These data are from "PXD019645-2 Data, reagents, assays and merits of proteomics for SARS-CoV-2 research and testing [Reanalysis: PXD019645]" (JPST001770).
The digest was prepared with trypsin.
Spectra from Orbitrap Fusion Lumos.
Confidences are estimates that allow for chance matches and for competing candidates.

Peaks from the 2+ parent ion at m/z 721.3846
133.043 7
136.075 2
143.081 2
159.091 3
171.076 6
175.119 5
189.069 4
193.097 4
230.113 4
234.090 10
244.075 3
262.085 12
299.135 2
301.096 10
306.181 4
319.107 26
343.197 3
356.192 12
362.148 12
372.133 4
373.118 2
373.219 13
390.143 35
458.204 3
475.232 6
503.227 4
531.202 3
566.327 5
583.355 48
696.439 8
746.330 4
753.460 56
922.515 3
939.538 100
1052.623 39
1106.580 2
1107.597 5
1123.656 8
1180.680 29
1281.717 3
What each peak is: 133.043 -> a1 | 159.091 -> imm. W | 175.119 -> y1 | 230.113 -> int. TGA | 234.090 -> a2 | 244.075 -> b2-H2O | 262.085 -> b2 | 301.096 -> b3-H2O | 319.107 -> b3 | 343.197 -> int. TGAI | 356.192 -> y3-NH3 | 362.148 -> a4 | 372.133 -> b4-H2O | 373.219 -> y3 | 390.143 -> b4 | 475.232 -> a5 | 503.227 -> b5 | 566.327 -> y5-NH3 | 583.355 -> y5 | 696.439 -> y6 | 746.330 -> b7 | 753.460 -> y7 | 922.515 -> y8-NH3 | 939.538 -> y8 | 1052.623 -> y9 | 1123.656 -> y10 | 1180.680 -> y11 | 1281.717 -> y12
Suggested sequence: C[Carbamidomethyl]TGAIWGLPLPTR
Confidence: 0.99
Runners-up: none found
Chemical formula: C65H104N18O17S
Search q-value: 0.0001
Neutral mass: 1440.755 Da
Stretches of unproven order: P9-L10, P11-T12